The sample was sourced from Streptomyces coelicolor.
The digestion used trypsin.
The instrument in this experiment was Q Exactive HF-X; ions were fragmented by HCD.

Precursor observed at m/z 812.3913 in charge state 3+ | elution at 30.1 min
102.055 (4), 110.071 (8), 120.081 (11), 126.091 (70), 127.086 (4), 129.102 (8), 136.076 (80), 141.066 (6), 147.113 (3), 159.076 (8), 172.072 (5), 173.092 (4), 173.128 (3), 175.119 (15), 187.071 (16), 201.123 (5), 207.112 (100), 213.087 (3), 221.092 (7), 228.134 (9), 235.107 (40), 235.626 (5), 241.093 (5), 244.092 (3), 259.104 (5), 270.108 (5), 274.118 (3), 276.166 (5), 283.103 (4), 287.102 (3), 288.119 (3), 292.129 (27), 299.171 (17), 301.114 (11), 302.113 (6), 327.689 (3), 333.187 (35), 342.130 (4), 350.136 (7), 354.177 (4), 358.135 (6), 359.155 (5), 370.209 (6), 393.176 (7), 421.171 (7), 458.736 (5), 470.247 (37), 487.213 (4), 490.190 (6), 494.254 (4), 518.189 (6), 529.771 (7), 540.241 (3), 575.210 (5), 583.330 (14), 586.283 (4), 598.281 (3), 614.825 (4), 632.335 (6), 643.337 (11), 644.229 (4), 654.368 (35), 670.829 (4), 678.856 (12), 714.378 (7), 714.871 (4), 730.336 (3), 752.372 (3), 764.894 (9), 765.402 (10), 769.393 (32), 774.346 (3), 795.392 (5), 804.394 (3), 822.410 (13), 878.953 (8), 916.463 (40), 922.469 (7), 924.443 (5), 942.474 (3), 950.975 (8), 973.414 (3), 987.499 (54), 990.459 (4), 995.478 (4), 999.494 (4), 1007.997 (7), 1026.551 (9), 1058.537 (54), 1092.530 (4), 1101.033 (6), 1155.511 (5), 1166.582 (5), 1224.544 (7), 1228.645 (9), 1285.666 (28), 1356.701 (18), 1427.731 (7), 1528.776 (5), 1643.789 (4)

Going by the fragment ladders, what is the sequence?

Since the precursor at m/z 812.3913 has charge 3+, its neutral mass is 2434.152 Da.

Start at 19.018 (water plus a proton) and follow the y series from the C-terminus:
y1 175.119: +156.101 = R
y2 276.166: +101.047 = T
y3 333.187: +57.021 = G
y4 470.247: +137.060 = H
y5 583.330: +113.083 = L/I
y6 654.368: +71.038 = A
y7 769.393: +115.025 = D
y8 916.463: +147.070 = F
y9 987.499: +71.036 = A
y10 1058.537: +71.038 = A
y? 1228.645: +170.108 = a gap that may be A + V, or G + L/I (this step gives no order)
y? 1285.666: +57.021 = G
y? 1356.701: +71.035 = A
y? 1427.731: +71.030 = A
y? 1528.776: +101.045 = T
From: last y ion; to: whole peptide (MH+); difference: 906.38 = unidentified residues

The b ladder begins at 1.007 (a proton) and is read from the N-terminus:
b2 235.107: +234.100 = a gap that may be A + Y, or F + S, or H + P (this step gives no order)
b3 292.129: +57.022 = G
b4 421.171: +129.042 = E

Joining the ladders at b 421.171 and y 1528.776: 486.22 = unidentified residues

Sequence with mass gaps: <234.100>GE<486.22>TAAG<170.108>AAFDALHGTR. Each L may be isoleucine.

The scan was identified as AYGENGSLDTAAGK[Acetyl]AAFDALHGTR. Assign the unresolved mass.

AY accounts for the 234.100 gap (calc. 234.100).
NGSLD accounts for the 486.22 gap (calc. 486.207).
K[Acetyl] accounts for the 170.108 gap (calc. 170.106).
Peptide mass: 2434.151 Da (calculated).

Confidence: near certain, 99%
Matched peaks:
102.055  immonium E
110.071  immonium H
120.081  immonium F
126.091  immonium K(ac)-NH3
136.076  immonium Y
141.066  GT-H2O internal
159.076  GT internal
172.072  NG internal
173.092  TA internal
173.128  SL-CO internal
175.119  y1+
187.071  GE internal
201.123  SL internal
207.112  a2+
221.092  YG internal
228.134  GK[Acetyl] internal
235.107  b2+
235.626  y4++
241.093  NGS-H2O internal
244.092  EN internal
259.104  NGS internal
270.108  DTA-H2O internal
274.118  b3-H2O+
276.166  y2+
283.103  GEN-H2O internal
288.119  DTA internal
292.129  b3+
299.171  AGK[Acetyl] internal
301.114  GEN internal
327.689  y6++
333.187  y3+
350.136  YGE internal
358.135  GENG internal
359.155  DTAA internal
370.209  AAGK[Acetyl] internal
393.176  a4+
421.171  b4+
458.736  y8++
470.247  y4+
494.254  y9++
518.189  b5-NH3+
529.771  y10++
575.210  b6-NH3+
583.330  y5+
614.825  y11++
643.337  y12++
654.368  y6+
678.856  y13++
714.378  y14++
752.372  y7-NH3+
764.894  y15++
765.402  y15++ M+1
769.393  y7+
774.346  b8-H2O+
822.410  y16++
878.953  y17++
916.463  y8+
922.469  y18++
942.474  y19-NH3++
950.975  y19++
987.499  y9+
999.494  y20-NH3++
1007.997  y20++
1058.537  y10+
1101.033  y22++
1228.645  y11+
1285.666  y12+
1356.701  y13+
1427.731  y14+
1528.776  y15+